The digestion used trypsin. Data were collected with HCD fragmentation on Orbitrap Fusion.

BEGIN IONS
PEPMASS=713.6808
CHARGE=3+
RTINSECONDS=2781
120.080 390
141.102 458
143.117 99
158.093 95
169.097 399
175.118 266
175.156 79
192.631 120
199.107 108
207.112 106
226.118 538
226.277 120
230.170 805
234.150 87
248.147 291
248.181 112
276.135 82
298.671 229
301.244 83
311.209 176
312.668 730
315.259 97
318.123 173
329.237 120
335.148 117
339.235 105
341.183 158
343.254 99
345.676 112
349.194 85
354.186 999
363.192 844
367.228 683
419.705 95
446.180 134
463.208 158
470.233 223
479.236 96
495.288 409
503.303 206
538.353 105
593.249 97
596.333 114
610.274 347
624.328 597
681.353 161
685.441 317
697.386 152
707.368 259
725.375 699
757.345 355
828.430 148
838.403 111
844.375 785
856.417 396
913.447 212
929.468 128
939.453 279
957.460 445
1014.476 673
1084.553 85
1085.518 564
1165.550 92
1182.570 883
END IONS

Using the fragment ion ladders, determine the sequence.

The precursor's neutral mass is 2138.021 Da, given m/z 713.6808 and charge 3+.

Start at 19.018 (water plus a proton) and follow the y series from the C-terminus:
y1 175.118: +156.100 = R
y2 335.148: +160.030 = C(+57.02)
y3 463.208: +128.060 = Q
y4 610.274: +147.066 = F
y5 757.345: +147.071 = F
y6 844.375: +87.030 = S
y8 1014.476: +170.101 = a gap, perhaps A + V, or G + L/I
y9 1085.518: +71.042 = A
From: last y ion; to: whole peptide (MH+); difference: 1053.51 = a stretch that the mass alone does not identify

Stepping through the b ions from the N-terminus, beginning from a proton (1.007):
b1 367.228: +366.221 = H with the terminal +229.16
b2 495.288: +128.060 = Q
b3 624.328: +129.040 = E
b4 725.375: +101.047 = T
b5 856.417: +131.042 = M
b6 957.460: +101.043 = T
b ion 1182.570: +225.110 = a gap, perhaps P + Q

Joining the ladders at b 957.460 and y 1085.518: 97.06 = P
Joining the ladders at b 1182.570 and y 1014.476: 57.01 = G
Joining the ladders at b 1182.570 and y 844.375: 113.09 = L/I

(+229.16)-HQETMTPAGLSFFQC(+57.02)R matches; calculated mass 2138.024 Da. The ladders do not distinguish L from I.

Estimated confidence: confident
Fragment assignments:
175.118: y1
335.148: y2
463.208: y3
610.274: y4
757.345: y5
844.375: y6
1014.476: y8
1085.518: y9
367.228: b1
495.288: b2
248.147: b2²⁺
624.328: b3
312.668: b3²⁺
725.375: b4
363.192: b4²⁺
856.417: b5
957.460: b6
479.236: b6²⁺
1182.570: b9
158.093: y1-NH3
318.123: y2-NH3
446.180: y3-NH3
593.249: y4-NH3
707.368: b4-H2O
354.186: b4-H2O²⁺
838.403: b5-H2O
419.705: b5-H2O²⁺
939.453: b6-H2O
470.233: b6-H2O²⁺
1165.550: b9-NH3
339.235: a1
596.333: a3
697.386: a4
929.468: a6
141.102: int PA-CO
169.097: int PA
199.107: int TP
226.118: int PAG
276.135: int FQ
120.080: Imm-F
230.170: whole tag